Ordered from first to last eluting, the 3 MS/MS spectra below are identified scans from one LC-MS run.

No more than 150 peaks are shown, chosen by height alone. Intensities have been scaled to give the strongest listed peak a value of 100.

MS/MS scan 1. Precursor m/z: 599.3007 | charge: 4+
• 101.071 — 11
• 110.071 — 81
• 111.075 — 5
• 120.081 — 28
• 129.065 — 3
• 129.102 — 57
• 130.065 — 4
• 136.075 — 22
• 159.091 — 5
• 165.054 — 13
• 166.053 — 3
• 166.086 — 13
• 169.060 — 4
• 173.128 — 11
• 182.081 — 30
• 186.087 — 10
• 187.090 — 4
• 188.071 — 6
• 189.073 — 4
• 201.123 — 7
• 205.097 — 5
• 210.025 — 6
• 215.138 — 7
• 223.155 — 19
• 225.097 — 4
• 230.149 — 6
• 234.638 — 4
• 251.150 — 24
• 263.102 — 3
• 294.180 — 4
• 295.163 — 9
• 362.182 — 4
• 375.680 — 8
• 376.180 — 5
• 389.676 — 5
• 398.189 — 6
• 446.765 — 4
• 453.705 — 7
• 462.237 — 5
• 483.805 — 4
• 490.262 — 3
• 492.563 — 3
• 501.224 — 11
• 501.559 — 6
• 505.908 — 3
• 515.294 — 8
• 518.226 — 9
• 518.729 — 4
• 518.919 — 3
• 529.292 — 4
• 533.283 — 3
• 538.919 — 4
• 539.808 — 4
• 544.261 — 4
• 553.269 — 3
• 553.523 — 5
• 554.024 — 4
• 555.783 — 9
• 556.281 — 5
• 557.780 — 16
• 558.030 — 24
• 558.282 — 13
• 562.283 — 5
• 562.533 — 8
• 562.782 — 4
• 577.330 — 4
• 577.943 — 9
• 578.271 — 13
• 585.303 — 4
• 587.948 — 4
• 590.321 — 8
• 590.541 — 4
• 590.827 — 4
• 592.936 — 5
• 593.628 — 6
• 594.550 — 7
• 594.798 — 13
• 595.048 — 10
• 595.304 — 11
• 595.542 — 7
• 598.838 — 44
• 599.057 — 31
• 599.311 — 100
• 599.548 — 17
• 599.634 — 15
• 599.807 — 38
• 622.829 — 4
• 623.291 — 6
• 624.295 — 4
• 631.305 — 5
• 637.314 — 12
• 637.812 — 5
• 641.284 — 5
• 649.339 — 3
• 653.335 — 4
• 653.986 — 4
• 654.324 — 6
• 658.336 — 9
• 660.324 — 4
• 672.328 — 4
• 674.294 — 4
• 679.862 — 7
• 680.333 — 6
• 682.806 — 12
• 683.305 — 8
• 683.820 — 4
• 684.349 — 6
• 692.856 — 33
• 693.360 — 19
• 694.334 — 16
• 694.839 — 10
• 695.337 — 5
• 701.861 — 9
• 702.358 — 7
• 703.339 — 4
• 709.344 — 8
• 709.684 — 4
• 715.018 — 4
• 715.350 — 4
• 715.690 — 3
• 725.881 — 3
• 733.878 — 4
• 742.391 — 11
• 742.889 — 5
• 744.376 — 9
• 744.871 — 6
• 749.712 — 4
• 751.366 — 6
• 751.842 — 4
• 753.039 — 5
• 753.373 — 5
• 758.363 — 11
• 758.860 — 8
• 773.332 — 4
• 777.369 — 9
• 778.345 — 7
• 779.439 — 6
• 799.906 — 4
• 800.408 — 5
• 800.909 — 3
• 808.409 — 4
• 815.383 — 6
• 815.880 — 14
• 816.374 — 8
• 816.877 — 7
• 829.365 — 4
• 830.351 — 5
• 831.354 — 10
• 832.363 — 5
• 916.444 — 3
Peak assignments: 166.086 (y1), 294.180 (y2), 779.439 (y6), 446.765 (y7(2+)), 515.294 (y8(2+)), 715.018 (y18(3+)), 251.150 (b2), 641.284 (b6), 778.345 (b7), 389.676 (b7(2+)), 453.705 (b8(2+)), 518.226 (b9(2+)), 682.806 (b12(2+)), 501.224 (b13(3+)), 538.919 (b14(3+)), 799.906 (y13-NH3(2+)), 362.182 (b3-H2O), 674.294 (b12-NH3(2+)), 223.155 (a2), 594.550 (precursor-H2O(4+)), 594.798 (precursor-NH3(4+)), 101.071 (Imm-Q), 110.071 (Imm-H), 120.081 (Imm-F), 111.075 (Imm-H isotope), 501.559 (b13(3+) isotope), 518.729 (b9(2+) isotope), 595.048 (precursor-NH3(4+) isotope), 595.304 (precursor-NH3(4+) 2nd isotope), 683.305 (b12(2+) isotope), 715.350 (y18(3+) isotope), 715.690 (y18(3+) 2nd isotope), 800.408 (y13-NH3(2+) isotope), 800.909 (y13-NH3(2+) 2nd isotope)
Suggested sequence: HLESSSHQETLDHIQKQTKF with an M+1 precursor (prob. 99%)
PTMs: none
Taxon: Homo sapiens

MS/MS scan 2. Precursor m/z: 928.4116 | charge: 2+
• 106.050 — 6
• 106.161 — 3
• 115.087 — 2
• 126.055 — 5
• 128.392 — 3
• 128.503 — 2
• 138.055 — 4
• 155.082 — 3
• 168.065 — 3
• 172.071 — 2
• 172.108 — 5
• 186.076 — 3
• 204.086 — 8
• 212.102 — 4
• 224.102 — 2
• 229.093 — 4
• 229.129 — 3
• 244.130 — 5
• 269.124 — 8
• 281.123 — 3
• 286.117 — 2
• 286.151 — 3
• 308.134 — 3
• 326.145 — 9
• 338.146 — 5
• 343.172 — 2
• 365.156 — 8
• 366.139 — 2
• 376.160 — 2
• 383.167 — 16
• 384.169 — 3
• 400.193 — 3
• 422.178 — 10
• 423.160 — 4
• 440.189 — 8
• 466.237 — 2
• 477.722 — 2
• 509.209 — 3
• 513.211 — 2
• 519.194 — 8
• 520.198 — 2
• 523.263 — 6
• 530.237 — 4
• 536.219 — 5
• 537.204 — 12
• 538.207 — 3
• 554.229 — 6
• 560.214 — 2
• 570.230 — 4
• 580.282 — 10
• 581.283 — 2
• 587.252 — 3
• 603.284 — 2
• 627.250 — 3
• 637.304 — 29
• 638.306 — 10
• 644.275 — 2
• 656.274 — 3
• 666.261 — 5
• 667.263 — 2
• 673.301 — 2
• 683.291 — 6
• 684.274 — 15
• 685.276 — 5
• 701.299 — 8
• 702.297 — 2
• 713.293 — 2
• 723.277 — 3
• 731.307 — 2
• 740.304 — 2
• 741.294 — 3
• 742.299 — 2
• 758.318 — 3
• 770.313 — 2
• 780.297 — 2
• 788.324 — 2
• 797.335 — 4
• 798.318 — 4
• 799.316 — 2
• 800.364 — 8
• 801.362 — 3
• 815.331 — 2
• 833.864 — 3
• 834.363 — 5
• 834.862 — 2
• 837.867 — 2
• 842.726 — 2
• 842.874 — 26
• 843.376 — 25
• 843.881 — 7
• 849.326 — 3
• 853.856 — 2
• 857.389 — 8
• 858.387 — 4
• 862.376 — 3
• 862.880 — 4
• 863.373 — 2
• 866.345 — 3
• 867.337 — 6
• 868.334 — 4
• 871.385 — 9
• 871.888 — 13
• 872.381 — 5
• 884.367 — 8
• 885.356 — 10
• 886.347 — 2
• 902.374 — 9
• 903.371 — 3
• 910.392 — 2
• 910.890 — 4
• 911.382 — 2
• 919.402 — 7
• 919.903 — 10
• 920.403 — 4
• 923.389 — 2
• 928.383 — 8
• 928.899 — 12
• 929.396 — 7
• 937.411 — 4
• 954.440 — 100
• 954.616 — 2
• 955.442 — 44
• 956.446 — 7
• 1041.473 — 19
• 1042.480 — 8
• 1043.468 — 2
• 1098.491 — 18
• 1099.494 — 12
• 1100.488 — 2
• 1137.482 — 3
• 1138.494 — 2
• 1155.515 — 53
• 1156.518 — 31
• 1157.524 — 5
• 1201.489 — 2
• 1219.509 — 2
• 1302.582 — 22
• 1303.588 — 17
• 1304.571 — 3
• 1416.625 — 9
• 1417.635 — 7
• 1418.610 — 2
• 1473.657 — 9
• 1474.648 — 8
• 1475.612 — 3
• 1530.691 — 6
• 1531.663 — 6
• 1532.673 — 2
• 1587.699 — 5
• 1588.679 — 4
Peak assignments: 466.237 (y4), 523.263 (y5), 580.282 (y6), 637.304 (y7), 800.364 (y8), 857.389 (y9), 954.440 (y10), 1041.473 (y11), 1098.491 (y12), 1155.515 (y13), 1302.582 (y14), 1416.625 (y15), 1473.657 (y16), 1587.699 (y18), 842.874 (y19(2+)), 871.385 (y20(2+)), 172.071 (b3), 269.124 (b4), 326.145 (b5), 383.167 (b6), 440.189 (b7), 554.229 (b8), 701.299 (b9), 758.318 (b10), 902.374 (b12), 1219.509 (b15), 837.867 (b21(2+)), 937.411 (y10-NH3), 833.864 (y19-H2O(2+)), 834.363 (y19-NH3(2+)), 862.376 (y20-H2O(2+)), 862.880 (y20-NH3(2+)), 308.134 (b5-H2O), 365.156 (b6-H2O), 422.178 (b7-H2O), 536.219 (b8-H2O), 537.204 (b8-NH3), 683.291 (b9-H2O), 684.274 (b9-NH3), 740.304 (b10-H2O), 741.294 (b10-NH3), 797.335 (b11-H2O), 798.318 (b11-NH3), 884.367 (b12-H2O), 1201.489 (b15-H2O), 673.301 (a9), 919.402 (precursor-H2O(2+)), 155.082 (int. GP), 212.102 (int. GGP), 229.093 (int. GGN), 376.160 (int. GGNF), 530.237 (int. PGGGNF), 384.169 (b6 isotope), 538.207 (b8-NH3 isotope), 581.283 (y6 isotope), 638.306 (y7 isotope), 685.276 (b9-NH3 isotope), 702.297 (b9 isotope), 742.299 (b10-NH3 isotope), 799.316 (b11-NH3 isotope), 801.362 (y8 isotope), 834.862 (y19-NH3(2+) isotope), 843.376 (y19(2+) isotope), 843.881 (y19(2+) 2nd isotope), 858.387 (y9 isotope), 871.888 (y20(2+) isotope), 903.371 (b12 isotope), 919.903 (precursor-H2O(2+) isotope), 920.403 (precursor-H2O(2+) 2nd isotope), 955.442 (y10 isotope), 956.446 (y10 2nd isotope), 1042.480 (y11 isotope), 1099.494 (y12 isotope), 1100.488 (y12 2nd isotope), 1156.518 (y13 isotope), 1157.524 (y13 2nd isotope), 1303.588 (y14 isotope), 1417.635 (y15 isotope), 1474.648 (y16 isotope)
Suggested sequence: GGGPGGGNFGGSPGYGGGR(+14.02)GGY (prob. 85%) or something unlisted (prob. 15%)
PTMs: methylation on R19
Taxon: Homo sapiens

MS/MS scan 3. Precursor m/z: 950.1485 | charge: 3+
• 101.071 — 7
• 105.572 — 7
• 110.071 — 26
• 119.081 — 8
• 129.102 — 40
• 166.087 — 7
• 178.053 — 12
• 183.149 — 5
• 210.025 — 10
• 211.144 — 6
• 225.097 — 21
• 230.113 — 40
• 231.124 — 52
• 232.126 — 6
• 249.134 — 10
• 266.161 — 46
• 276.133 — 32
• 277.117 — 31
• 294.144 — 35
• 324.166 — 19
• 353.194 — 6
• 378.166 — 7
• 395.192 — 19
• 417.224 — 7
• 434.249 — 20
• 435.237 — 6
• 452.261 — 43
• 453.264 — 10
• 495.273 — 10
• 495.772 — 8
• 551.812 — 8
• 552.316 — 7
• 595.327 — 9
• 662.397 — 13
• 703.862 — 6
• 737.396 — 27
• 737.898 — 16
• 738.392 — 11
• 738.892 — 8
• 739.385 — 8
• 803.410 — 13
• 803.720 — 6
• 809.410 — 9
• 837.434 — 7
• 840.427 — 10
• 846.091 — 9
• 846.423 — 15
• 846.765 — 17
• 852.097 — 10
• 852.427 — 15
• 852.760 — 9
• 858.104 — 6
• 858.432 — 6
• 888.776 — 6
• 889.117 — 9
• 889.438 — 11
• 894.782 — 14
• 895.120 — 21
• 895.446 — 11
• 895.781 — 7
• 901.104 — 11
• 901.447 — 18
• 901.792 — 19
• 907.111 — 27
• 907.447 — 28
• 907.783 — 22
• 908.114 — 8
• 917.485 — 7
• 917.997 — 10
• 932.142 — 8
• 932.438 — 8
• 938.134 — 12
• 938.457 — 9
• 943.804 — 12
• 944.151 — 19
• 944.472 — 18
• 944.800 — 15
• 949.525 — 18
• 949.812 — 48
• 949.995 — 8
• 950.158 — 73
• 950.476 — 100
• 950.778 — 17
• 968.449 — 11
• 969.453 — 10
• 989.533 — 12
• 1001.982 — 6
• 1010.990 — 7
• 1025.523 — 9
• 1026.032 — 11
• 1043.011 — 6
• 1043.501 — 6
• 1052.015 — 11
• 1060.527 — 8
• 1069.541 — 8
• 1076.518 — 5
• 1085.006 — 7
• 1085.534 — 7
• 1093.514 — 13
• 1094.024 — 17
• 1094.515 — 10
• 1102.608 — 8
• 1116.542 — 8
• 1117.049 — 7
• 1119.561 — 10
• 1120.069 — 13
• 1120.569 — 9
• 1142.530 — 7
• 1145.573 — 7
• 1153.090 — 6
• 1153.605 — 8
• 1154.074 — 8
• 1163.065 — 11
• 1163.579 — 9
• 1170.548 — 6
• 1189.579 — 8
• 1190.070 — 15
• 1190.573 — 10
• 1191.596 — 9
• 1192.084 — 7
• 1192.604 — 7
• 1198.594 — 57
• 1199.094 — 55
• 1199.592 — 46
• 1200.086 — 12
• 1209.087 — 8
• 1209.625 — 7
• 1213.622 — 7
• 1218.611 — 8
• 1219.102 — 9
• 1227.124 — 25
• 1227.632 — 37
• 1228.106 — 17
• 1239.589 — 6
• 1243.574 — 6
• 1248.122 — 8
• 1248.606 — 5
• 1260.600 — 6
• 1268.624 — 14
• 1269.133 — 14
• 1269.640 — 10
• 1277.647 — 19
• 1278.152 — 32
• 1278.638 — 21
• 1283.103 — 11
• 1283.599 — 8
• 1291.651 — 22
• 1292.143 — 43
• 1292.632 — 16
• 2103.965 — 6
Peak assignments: 166.087 (y1), 294.144 (y2), 395.192 (y3), 1142.530 (y11), 1243.574 (y12), 1093.514 (y21(2+)), 1198.594 (y23(2+)), 1248.122 (y24(2+)), 1291.651 (y25(2+)), 907.111 (y26(3+)), 266.161 (b2), 353.194 (b3), 452.261 (b4), 662.397 (b6), 989.533 (b9), 495.273 (b9(2+)), 1102.608 (b10), 551.812 (b10(2+)), 595.327 (b11(2+)), 1191.596 (b23(2+)), 1227.124 (b24(2+)), 1277.647 (b25(2+)), 276.133 (y2-H2O), 277.117 (y2-NH3), 378.166 (y3-NH3), 1085.006 (y21-NH3(2+)), 1189.579 (y23-H2O(2+)), 1190.070 (y23-NH3(2+)), 249.134 (b2-NH3), 434.249 (b4-H2O), 435.237 (b4-NH3), 1218.611 (b24-NH3(2+)), 943.804 (precursor-H2O(3+)), 944.151 (precursor-NH3(3+)), 949.812 (precursor(3+)), 183.149 (int. PL-CO), 211.144 (int. PL), 225.097 (int. HS), 230.113 (int. TQ), 324.166 (int. HSV), 101.071 (Imm-Q), 110.071 (Imm-H), 453.264 (b4 isotope), 495.772 (b9(2+) isotope), 552.316 (b10(2+) isotope), 907.447 (y26(3+) isotope), 907.783 (y26(3+) 2nd isotope), 908.114 (y26(3+) 3rd isotope), 1094.024 (y21(2+) isotope), 1190.573 (y23-NH3(2+) isotope), 1199.094 (y23(2+) isotope), 1199.592 (y23(2+) 2nd isotope), 1200.086 (y23(2+) 3rd isotope), 1227.632 (b24(2+) isotope), 1278.152 (b25(2+) isotope), 1292.143 (y25(2+) isotope)
Suggested sequence: KHSVPLPTELSSEAKTKSESTSGATQF with an M+1 precursor (prob. 99%)
PTMs: none
Taxon: Homo sapiens

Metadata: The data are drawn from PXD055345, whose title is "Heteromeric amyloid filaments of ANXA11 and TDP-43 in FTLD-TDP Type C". The sample comes from Homo sapiens. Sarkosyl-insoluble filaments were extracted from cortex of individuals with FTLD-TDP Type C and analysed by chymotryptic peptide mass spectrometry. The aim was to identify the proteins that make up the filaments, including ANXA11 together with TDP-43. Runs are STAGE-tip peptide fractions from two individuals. The sample: material: prefrontal cortex, sarkosyl-insoluble filament extract; clinical group: FTLD-TDP type C; extract: sarkosyl-insoluble, chymotrypsin digest; fraction: 4. The digesting enzyme was chymotrypsin. Instrument = Q Exactive Plus; fragmentation = HCD.